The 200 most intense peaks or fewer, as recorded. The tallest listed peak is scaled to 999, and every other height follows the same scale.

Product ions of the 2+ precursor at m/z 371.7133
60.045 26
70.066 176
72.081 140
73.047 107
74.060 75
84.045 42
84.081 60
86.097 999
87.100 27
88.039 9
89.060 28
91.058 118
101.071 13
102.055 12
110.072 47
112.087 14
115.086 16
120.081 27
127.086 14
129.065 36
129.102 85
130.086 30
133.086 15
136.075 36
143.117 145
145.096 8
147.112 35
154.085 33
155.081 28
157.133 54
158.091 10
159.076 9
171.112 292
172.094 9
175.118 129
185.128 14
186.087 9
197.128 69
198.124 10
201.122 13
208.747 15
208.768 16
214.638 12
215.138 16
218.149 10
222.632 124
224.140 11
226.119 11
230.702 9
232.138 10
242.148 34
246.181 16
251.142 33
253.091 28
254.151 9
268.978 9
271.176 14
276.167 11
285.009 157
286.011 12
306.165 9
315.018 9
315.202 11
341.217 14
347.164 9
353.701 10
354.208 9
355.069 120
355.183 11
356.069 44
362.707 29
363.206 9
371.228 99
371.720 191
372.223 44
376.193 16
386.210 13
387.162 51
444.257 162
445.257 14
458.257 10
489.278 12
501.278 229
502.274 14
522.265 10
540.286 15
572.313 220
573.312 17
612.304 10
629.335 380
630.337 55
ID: LGAGPATR 99%
Modified residues: none
Theoretical neutral mass: 741.4133 Da
Explained intensity: 61%
Bond coverage: 6 of 7
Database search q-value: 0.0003
Protein: O-methyltransferase family protein (RAM_27730, A0A9R0UAS4)
Location: 35-42
Taxon: Amycolatopsis mediterranei
Precursor neutral mass: 741.412 Da
Assignments:
m/z 70.066: immonium P
m/z 74.060: immonium T
m/z 86.097: immonium L/I
m/z 87.100: immonium L/I isotope
m/z 101.071: int GA-CO
m/z 112.087: immonium R-NH3
m/z 127.086: int GP-CO
m/z 129.065: int GA
m/z 143.117: a2+
m/z 155.081: int GP
m/z 158.091: y1-NH3+
m/z 171.112: b2+
m/z 175.118: y1+
m/z 186.087: int GAG
m/z 222.632: y4++
m/z 224.140: b3-H2O+
m/z 226.119: int AGP
m/z 242.148: b3+
m/z 251.142: y5++
m/z 276.167: y2+
m/z 306.165: y7-H2O++
m/z 362.707: prec-H2O++
m/z 363.206: prec-H2O++ isotope
m/z 444.257: y4+
m/z 445.257: y4+ isotope
m/z 501.278: y5+
m/z 572.313: y6+
m/z 573.312: y6+ isotope
m/z 612.304: y7-NH3+
m/z 629.335: y7+
m/z 630.337: y7+ isotope

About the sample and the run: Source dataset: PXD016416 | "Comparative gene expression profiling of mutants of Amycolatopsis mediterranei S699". Sampled organism(s): Amycolatopsis mediterranei S699. Conditions of this sample: material: cells. The proteins had been digested by trypsin. MS/MS acquired on Q Exactive.